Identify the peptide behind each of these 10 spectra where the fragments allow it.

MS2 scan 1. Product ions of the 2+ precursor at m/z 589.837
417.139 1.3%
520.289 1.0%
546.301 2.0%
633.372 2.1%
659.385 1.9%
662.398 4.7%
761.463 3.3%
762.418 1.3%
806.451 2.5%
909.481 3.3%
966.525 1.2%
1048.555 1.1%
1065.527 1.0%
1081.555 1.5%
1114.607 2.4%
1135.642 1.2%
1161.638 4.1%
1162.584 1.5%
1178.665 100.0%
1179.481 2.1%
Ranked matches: {"IRFEIFPTR": "90%"}
Fragment ions: y4 (520.289) | b4 (546.301) | y5 (633.372) | b5 (659.385) | y6 (762.418) | b6 (806.451) | y7 (909.481) | y8-NH3 (1048.555) | parent (1178.665)

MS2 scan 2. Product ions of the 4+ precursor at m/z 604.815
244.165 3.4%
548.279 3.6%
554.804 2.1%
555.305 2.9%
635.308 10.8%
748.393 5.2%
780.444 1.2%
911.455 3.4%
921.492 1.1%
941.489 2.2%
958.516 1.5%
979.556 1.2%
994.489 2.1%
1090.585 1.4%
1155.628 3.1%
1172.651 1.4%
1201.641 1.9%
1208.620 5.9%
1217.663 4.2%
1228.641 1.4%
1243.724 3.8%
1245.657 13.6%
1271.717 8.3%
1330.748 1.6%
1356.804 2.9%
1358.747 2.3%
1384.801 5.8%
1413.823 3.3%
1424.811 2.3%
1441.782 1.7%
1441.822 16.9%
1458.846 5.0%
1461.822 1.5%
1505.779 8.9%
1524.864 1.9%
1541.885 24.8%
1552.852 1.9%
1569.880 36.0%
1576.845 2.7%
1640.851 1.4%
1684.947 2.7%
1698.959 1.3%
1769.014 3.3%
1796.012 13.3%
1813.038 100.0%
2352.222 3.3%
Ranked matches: {"RPC[Carbamidomethyl]RPINLTHLM[Oxidation]YLSSATNR": "90%"}
Fragment ions: y5 (548.279) | b9^2 (554.804) | b9^2 isotope (555.305) | y6 (635.308) | y7 (748.393) | y8 (911.455) | y9-CH4SO (994.489) | b9-H2O (1090.585) | parent^2 (1208.620) | a10 (1217.663) | b10-NH3 (1228.641) | b10 (1245.657) | a11 (1330.748) | b11 (1358.747) | b12-CH4SO (1441.782) | b12 (1505.779)

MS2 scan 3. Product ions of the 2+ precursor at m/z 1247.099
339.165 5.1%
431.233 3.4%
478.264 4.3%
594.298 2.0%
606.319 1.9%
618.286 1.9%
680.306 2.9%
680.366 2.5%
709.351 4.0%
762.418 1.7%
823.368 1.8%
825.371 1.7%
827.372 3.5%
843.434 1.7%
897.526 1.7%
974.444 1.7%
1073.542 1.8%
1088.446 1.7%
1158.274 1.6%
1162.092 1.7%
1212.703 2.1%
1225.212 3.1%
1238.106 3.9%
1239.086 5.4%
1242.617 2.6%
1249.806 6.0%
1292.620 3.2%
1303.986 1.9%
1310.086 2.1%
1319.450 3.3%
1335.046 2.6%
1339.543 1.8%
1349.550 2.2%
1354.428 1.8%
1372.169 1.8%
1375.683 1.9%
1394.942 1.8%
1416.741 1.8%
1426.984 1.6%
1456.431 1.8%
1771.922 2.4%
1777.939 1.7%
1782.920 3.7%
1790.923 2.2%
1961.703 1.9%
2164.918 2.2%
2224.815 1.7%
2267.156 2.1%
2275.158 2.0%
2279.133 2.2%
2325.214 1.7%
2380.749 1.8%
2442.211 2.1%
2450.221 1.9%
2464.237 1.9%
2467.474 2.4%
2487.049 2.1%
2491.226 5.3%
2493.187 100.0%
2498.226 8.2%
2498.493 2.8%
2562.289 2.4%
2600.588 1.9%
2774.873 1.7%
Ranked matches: {"FTSC[Carbamidomethyl]IAFFNILNELNDYAGQR": "90%"}
Fragment ions: y4 (431.233) | y5 (594.298) | b6 (680.306) | y7 (823.368) | b7 (827.372) | b8 (974.444) | y11 (1292.620) | parent (2493.187)

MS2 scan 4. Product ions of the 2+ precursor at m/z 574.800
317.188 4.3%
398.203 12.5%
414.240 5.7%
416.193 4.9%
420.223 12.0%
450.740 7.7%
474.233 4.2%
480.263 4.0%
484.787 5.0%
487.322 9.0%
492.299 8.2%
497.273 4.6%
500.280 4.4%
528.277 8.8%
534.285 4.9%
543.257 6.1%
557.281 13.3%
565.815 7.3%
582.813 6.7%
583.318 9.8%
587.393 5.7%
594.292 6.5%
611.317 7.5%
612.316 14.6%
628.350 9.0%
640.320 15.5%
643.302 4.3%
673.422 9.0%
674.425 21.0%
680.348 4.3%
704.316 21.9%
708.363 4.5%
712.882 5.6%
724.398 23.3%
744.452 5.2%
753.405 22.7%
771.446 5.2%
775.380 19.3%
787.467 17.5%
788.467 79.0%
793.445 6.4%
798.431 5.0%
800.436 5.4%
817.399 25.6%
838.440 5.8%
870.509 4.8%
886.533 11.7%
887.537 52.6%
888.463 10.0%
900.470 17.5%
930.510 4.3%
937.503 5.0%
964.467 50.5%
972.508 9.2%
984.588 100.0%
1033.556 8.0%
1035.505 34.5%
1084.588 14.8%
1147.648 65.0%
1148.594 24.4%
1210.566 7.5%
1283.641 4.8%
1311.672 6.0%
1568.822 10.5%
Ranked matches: {"LAFLM[Oxidation]HSWK": "99%"}
Fragment ions: y3 (420.223) | y4 (557.281) | y5-CH4SO (640.320) | y5 (704.316) | y6-CH4SO (753.405) | y6 (817.399) | y7-CH4SO (900.470) | y7 (964.467) | y8 (1035.505) | parent (1148.594)

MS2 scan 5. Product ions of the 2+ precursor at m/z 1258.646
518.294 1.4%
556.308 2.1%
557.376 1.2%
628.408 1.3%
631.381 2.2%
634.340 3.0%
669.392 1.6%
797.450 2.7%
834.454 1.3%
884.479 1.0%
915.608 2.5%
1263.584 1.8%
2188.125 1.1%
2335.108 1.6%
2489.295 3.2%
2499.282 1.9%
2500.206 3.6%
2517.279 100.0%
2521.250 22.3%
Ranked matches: {"SIQQVLQSQDSPSTM[Oxidation]ELAVAVLR": "90%"}
Fragment ions: b5 (556.308) | y5 (557.376) | y6 (628.408) | b6 (669.392) | b7 (797.450) | b8 (884.479) | y20 (2188.125)

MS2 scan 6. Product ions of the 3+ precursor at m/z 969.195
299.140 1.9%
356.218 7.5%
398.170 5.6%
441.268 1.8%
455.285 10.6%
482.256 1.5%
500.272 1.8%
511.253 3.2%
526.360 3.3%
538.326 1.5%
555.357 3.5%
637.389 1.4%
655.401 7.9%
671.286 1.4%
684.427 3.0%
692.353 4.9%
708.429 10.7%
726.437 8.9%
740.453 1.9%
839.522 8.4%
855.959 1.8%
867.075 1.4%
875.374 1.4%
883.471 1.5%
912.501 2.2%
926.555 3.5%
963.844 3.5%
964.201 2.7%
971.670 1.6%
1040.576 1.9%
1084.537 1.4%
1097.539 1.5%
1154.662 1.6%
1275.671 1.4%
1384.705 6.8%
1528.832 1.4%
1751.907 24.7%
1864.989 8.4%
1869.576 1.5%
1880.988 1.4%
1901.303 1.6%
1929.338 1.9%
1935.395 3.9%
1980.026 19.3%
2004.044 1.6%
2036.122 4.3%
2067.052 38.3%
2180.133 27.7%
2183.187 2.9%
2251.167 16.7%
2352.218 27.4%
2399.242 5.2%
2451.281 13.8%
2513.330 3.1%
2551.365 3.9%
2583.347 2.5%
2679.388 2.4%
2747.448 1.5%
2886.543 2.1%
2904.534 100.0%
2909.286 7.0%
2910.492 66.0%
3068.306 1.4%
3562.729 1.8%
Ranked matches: {"LLEVVTAISDIPTGIPVHLELASM[Oxidation]TNR": "90%"}
Fragment ions: b3 (356.218) | internal-LEVV (441.268) | b4 (455.285) | b6-H2O (637.389) | b6 (655.401) | y12^2 (692.353) | b7-H2O (708.429) | b7 (726.437) | b8 (839.522) | b9 (926.555) | b20-H2O^2 (1040.576) | b11 (1154.662) | y24^2 (1275.671) | y16 (1751.907) | y17 (1864.989) | y18 (1980.026) | y19 (2067.052) | y20 (2180.133) | y21 (2251.167) | y22 (2352.218) | y23 (2451.281) | y25 (2679.388)

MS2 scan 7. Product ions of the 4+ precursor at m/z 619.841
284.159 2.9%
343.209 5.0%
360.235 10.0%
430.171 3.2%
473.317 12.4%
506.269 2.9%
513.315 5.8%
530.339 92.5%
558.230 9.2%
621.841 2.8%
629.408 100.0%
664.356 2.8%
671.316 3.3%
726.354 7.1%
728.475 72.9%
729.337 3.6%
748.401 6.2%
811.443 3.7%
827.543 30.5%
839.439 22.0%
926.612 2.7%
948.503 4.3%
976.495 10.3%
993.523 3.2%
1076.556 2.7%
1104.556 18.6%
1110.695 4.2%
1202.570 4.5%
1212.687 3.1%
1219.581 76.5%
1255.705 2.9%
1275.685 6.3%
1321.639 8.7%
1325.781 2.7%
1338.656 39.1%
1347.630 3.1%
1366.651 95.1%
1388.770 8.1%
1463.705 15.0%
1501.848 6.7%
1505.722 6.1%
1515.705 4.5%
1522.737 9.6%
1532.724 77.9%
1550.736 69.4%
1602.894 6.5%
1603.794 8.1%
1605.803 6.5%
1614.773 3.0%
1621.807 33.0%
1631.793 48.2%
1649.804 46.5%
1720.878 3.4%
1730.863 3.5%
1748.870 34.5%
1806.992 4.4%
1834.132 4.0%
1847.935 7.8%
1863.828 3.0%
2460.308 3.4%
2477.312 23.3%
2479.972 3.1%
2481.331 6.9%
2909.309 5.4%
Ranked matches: {"TRTFYGLHQDFPSVVVVGLGKR": "99%"}
Fragment ions: internal-PSV (284.159) | y3-NH3 (343.209) | y3 (360.235) | y4 (473.317) | b4 (506.269) | y5-NH3 (513.315) | y5 (530.339) | y6 (629.408) | b6 (726.354) | y7 (728.475) | a7 (811.443) | y8 (827.543) | b7 (839.439) | y9 (926.612) | a8 (948.503) | b8 (976.495) | a9 (1076.556) | b9 (1104.556) | y11 (1110.695) | b10 (1219.581) | a11 (1338.656) | b11 (1366.651) | b12 (1463.705) | a13 (1522.737) | b13-H2O (1532.724) | b13 (1550.736) | a14 (1621.807) | b14-H2O (1631.793) | b14 (1649.804) | a15 (1720.878) | b15-H2O (1730.863) | b15 (1748.870) | b16 (1847.935)

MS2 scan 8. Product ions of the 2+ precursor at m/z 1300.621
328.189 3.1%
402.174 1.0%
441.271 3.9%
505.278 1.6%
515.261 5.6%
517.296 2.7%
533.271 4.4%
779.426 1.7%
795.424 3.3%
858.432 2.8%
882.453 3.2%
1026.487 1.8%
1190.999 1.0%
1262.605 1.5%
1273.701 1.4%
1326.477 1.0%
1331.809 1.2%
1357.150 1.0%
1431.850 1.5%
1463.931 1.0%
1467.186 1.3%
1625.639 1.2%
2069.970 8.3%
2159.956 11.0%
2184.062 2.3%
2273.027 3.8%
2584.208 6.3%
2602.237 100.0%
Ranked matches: {"DVILPEQSPGEFDFNEFFNLDK": "60%"}
Fragment ions: b3 (328.189) | b4 (441.271) | b7 (795.424) | b8 (882.453) | y8 (1026.487) | y18 (2159.956) | y19 (2273.027)

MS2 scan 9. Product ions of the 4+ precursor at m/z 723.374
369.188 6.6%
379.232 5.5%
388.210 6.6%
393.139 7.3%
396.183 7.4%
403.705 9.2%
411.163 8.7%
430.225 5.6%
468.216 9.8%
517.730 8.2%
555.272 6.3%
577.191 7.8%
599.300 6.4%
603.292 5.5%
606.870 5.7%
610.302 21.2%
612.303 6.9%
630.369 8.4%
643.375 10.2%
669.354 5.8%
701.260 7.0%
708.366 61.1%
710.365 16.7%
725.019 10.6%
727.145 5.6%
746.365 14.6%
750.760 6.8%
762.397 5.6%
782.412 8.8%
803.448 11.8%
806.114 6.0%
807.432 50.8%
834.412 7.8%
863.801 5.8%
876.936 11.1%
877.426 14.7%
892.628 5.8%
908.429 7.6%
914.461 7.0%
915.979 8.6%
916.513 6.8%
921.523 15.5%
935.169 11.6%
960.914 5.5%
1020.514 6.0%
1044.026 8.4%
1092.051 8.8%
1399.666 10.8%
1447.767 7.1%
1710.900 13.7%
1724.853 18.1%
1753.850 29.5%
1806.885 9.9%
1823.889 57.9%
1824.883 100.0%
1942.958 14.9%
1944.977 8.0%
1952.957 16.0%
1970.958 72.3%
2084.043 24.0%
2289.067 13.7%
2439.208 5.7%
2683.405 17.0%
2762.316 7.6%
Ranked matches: {"AHTSAHQWDLLHAGLNAFLVVGDVYR": "90%"}
Fragment ions: b5 (468.216) | b9^2 (517.730) | y6 (708.366) | y7 (807.432) | b16^2 (876.936) | b20^2 (1092.051) | b17-NH3 (1806.885) | b17 (1823.889) | b17 isotope (1824.883) | a18 (1942.958) | b18-H2O (1952.957) | b18 (1970.958) | b19 (2084.043)

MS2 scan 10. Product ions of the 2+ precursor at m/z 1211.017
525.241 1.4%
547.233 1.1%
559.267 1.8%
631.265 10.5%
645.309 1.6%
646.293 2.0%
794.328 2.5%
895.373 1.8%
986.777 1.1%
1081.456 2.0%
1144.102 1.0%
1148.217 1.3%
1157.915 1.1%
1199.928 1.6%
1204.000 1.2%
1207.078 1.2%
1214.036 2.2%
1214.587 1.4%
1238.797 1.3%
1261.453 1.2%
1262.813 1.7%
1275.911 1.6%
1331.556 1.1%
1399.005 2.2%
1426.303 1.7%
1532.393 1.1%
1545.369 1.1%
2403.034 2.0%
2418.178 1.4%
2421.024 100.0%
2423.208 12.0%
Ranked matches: {"WC[Carbamidomethyl]VLSGNC[Carbamidomethyl]ISYWTYPDDER": "90%"}
Fragment ions: b4 (559.267) | y5 (631.265) | b5 (646.293) | y6 (794.328) | y7 (895.373) | y8 (1081.456) | y10 (1331.556) | parent (2421.024)

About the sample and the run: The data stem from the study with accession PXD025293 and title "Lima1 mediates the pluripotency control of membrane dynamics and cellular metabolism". Origin (species): Mus musculus. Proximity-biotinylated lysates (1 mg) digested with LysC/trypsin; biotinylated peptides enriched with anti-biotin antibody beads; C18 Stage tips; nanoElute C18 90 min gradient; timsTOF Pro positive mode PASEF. Peptides were produced with trypsin as the protease. The instrument was timsTOF Pro. Fragments with a clear isotope pattern were recalculated as singly charged ions.